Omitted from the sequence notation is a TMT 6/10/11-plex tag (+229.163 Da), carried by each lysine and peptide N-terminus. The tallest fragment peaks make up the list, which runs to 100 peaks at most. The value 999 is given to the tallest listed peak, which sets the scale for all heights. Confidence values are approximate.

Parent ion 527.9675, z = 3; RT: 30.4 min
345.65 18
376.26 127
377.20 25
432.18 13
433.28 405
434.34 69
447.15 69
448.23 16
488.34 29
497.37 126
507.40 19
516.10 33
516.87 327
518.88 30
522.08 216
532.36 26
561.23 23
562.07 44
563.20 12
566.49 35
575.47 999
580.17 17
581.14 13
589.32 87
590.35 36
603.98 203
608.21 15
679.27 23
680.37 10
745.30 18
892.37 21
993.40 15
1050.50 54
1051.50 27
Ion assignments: {"376.26": "y1", "377.20": "y1+i", "433.28": "y2", "434.34": "y2+i", "488.34": "b7-H2O(2+)", "497.37": "b7(2+)", "516.87": "b8-H2O(2+)", "522.08": "precursor-H2O(3+)", "532.36": "y3", "566.49": "b9-H2O(2+)", "575.47": "b9(2+)", "589.32": "y4", "590.35": "y4+i", "603.98": "b10(2+)", "892.37": "b6", "1050.50": "b8", "1051.50": "b8+i"}
Proposed peptides:
  TVEGEFTGVGK (confident, 99%)
Elemental formula: C65[13C]8H118N14[15N]2O22
Theoretical neutral mass: 1580.8816 Da
Mass error: -0.6 ppm
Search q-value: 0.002
Source protein: 28S rRNA (uridine-N(3))-methyltransferase (SPOUT1, Q5T280)
Position in protein: 124-134
Measured neutral mass: 1580.881 Da

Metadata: Species of origin: Homo sapiens. The study introduces iDAPT, a combined transposase/peroxidase method that tags DNA and proteins at accessible chromatin, and uses iDAPT-MS to identify proteins bound to open chromatin. It was applied to human leukemia cell lines, including granulocytic differentiation of acute promyelocytic leukemia cells. Conditions are multiplexed by TMT labelling within each run. Conditions of this sample: material: nuclear lysate; extract: streptavidin enrichment of biotin-tagged chromatin proteins. Proteins were subjected to digestion with trypsin. Measured on LTQ Orbitrap (CID). Expect fragment mass errors of up to 0.5 m/z.